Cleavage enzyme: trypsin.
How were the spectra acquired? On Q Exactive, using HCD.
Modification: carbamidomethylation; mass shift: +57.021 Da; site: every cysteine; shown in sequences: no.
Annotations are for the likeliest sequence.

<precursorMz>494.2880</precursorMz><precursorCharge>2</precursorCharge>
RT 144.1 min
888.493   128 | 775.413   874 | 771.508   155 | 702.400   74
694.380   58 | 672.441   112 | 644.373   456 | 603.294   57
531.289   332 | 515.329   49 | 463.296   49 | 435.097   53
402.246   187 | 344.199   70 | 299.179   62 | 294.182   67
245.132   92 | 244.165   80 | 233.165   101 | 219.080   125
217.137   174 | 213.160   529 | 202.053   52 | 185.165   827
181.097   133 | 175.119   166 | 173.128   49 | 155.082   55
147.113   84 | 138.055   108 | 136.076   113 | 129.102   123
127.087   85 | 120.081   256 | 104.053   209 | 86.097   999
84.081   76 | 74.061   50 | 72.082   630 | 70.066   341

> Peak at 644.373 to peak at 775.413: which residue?
The spacing of 131.040 matches methionine (M), whose residue mass is 131.040.

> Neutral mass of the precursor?
Subtract 1.00728 from the m/z and multiply the result by 2: 986.561 Da.

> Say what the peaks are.
y1 +R 175.12 | y3 +LN 402.25 | y4 +E 531.29 | y5 +L 644.37 | y6 +M 775.41 | y7 +L 888.49 | b2 +VL 213.16 | b3 +M 344.20 | a2 185.17 | internal LM-CO 217.14 | internal LM 245.13 | imm(V) 72.08 | imm(L/I) 86.10 | imm(M) 104.05

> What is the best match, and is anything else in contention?
VLMLELNR [firm]

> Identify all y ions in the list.
y1, y3, y4, y5, y6 and y7.

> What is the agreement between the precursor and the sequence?
Compared with the calculated m/z (494.2864), the error amounts to +3.2 ppm.